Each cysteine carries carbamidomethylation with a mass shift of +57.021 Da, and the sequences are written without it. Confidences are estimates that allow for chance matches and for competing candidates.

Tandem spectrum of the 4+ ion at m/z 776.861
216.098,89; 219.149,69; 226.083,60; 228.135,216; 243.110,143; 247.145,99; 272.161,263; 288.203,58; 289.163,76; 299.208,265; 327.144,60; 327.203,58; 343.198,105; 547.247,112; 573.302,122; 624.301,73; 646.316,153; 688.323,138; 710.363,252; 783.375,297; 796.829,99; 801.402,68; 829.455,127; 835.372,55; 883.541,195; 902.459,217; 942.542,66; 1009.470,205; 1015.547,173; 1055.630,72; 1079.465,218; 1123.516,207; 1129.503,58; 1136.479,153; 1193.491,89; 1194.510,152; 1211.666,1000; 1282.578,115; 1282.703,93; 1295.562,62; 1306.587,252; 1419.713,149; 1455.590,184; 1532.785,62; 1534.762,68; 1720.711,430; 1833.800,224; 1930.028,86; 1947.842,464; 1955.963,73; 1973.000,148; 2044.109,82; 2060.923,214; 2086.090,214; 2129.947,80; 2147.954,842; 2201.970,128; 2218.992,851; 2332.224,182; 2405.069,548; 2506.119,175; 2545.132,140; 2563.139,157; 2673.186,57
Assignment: IGGVSQGTWASLNLGAHCGDNPEHVEENR - very strong
PTMs: only the fixed ones
Theoretical neutral mass: 3103.4166 Da
Matched intensity: 55%
Backbone bonds with an ion: 20 of 28
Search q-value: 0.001
From protein: Purine nucleoside phosphorylase (pgeF, A0A7H8UEC2)
Residues: 23-51
Taxon: Enterobacter cloacae
Residues whose order the peaks leave open: I1-G3, S5-Q6, G15-A16, G19-D20, P22-E23, N28-R29
Fragment matches: 2218.99: y20, 2147.95: y19, 2405.07: y21, 1947.84: y17, 1720.71: y15, 783.38: y6, 299.21: a4, 272.16: internal ASL, 1833.80: y16, 228.14: b3, 2060.92: y18, 1123.52: y9, 1009.47: y8, 1455.59: y12, 2506.12: y22, 2563.14: y23, 646.32: y5, 2545.13: y23-H2O, 2201.97: y20-NH3, 547.25: y4, 796.83: y13^2, 216.10: internal SQ, 2129.95: y19-H2O, 289.16: y2, 1295.56: y11, 327.20: b4, 2673.19: y24-H2O

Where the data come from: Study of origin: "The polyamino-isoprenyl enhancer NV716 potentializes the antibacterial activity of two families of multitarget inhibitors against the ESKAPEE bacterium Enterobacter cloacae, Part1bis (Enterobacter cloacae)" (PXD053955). The specimen is from Enterobacter cloacae. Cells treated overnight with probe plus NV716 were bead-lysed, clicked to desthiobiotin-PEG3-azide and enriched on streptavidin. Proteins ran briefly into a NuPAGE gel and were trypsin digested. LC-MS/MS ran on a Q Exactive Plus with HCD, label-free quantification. The sample: strain: ATCC 23355; material: cell lysate; extract: streptavidin enrichment of click-labelled proteins. Digest: trypsin. The spectra were recorded on Q Exactive Plus. Fragment m/z values are singly charged equivalents where a charge could be assigned, and as recorded otherwise.